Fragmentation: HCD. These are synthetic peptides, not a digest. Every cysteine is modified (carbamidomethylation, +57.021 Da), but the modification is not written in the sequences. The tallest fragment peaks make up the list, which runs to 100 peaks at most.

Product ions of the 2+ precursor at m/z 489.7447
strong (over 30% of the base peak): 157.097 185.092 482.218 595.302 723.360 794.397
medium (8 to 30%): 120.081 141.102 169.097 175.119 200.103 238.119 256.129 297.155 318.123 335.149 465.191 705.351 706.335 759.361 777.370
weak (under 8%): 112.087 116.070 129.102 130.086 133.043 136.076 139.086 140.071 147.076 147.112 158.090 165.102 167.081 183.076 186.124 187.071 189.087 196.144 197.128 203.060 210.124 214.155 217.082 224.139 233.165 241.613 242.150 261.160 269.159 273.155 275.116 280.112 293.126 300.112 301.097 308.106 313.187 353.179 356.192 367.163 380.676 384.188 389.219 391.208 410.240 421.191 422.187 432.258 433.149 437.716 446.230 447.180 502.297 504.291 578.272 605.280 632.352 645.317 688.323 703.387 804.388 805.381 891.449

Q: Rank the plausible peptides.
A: SPAQLFCR
Confidence: high, 99%

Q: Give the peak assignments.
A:
ion	m/z
y6	794.397
y4	595.302
y5	723.360
a2	157.097
y3	482.218
b2	185.092
y5-17	706.335
y1	175.119
y2-17	318.123
internal PA-28	141.102
b3	256.129
internal PAQ	297.155
b3-18	238.119
y3-17	465.191
y2	335.149
internal PA	169.097
internal AQ	200.103
y6-17	777.370
immonium F	120.081
internal AQL	313.187
internal FC	308.106
y7^2	446.230
b4	384.188
y7	891.449
y4-17	578.272
y7-17^2	437.716
immonium C(cam)	133.043
y1-17	158.090
internal QL	242.150
internal QL-28	214.155
internal LFC	421.191
immonium R-17	112.087
internal PAQL	410.240
internal LF-28	233.165
internal QLF	389.219
a4	356.192
internal LF	261.160
b2-18	167.081
b4-17	367.163
internal FC-28	280.112

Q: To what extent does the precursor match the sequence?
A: The computed m/z is 489.7449; the error is therefore -0.4 ppm.

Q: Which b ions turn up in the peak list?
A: b2, b3 and b4.